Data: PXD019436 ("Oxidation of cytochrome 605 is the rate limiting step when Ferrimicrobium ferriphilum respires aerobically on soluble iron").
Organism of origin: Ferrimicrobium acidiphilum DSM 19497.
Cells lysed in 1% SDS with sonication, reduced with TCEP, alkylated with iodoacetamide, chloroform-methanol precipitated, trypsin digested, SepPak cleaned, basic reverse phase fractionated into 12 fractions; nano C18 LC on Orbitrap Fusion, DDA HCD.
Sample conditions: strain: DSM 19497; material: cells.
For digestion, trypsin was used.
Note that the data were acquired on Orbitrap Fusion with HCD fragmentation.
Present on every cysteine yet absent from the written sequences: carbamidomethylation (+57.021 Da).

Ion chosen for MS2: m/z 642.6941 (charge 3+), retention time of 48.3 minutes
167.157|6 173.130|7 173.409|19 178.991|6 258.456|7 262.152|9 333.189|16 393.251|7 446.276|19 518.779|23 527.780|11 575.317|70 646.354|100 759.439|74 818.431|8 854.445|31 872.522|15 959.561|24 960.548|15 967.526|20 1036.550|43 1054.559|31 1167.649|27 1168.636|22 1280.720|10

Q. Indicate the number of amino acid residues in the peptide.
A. Length: 18 residues.

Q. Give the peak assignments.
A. y(2) 262.152, y(3) 333.189, y(4) 446.276, b(10)-18^2 518.779, b(10)^2 527.780, y(5) 575.317, y(6) 646.354, y(7) 759.439, b(8) 854.445, y(8) 872.522, y(9) 959.561, b(9) 967.526, b(10)-18 1036.550, b(10) 1054.559, b(11) 1167.649, b(12) 1280.720

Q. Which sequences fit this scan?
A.
1) VEDRPGSLLSILAEIASR - 99%

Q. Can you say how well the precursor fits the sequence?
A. By calculation the m/z is 642.6933, which means an error of +1.2 ppm.

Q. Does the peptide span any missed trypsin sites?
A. No.

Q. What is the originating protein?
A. Prephenate dehydratase (pheA1, A0A0D8FTF4), residues 207 to 224.